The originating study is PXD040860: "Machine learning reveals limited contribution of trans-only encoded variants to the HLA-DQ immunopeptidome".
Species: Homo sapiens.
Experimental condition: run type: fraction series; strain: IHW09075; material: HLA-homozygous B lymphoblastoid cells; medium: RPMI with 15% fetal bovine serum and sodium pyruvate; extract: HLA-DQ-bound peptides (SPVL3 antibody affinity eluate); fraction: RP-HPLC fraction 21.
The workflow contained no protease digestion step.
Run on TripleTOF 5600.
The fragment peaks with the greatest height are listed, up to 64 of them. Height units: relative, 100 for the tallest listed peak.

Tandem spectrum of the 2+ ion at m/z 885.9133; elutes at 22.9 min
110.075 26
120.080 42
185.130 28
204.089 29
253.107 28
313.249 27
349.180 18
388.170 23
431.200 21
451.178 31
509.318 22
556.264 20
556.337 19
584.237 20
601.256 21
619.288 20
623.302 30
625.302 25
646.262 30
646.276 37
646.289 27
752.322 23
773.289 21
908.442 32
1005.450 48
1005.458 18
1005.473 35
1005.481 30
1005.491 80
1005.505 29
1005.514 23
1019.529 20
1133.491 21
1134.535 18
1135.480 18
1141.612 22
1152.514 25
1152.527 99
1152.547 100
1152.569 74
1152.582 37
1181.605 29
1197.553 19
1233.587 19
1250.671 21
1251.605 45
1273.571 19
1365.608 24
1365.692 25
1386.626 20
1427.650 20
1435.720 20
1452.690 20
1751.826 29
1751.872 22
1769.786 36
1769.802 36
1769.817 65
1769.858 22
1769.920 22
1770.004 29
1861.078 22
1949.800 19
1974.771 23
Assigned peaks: 1152.527 [y9]; 1251.605 [y10]; 120.080 [imm F]; 908.442 [y7]; 1365.608 [y11]; 752.322 [y6]; 388.170 [b5-H2O]; 601.256 [b7-H2O]; 619.288 [b7]; 1452.690 [y12]; 1019.529 [b10]; 1233.587 [y10-H2O]; 1134.535 [y9-H2O]; 1135.480 [y9-NH3]; 1005.458 [y8]
Likeliest peptide: GGGFSNVFPRPSYQEE - 90%
Calculated monoisotopic mass: 1769.8009 Da
Explained intensity: 23%
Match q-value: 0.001
Measured neutral mass: 1769.812 Da